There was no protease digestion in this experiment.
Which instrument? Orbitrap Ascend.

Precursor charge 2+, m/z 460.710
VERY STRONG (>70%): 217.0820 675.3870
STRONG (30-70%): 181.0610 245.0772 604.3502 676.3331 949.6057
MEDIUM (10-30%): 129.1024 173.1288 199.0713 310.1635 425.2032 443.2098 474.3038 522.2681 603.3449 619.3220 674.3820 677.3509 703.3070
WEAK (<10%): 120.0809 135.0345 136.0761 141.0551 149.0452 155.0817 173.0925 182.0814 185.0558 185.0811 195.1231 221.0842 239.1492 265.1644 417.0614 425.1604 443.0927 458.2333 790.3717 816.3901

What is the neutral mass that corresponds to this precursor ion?
919.405 Da [(m/z − 1.00728) × 2].

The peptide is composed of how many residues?
8 residues long.

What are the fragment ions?
136.0761 imm. Y, 182.0814 y1, 217.0820 a2, 245.0772 b2, 310.1635 y5^2, 522.2681 y4, 619.3220 y5

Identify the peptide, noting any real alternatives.
DEGPPRSY (98%)

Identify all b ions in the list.
b2.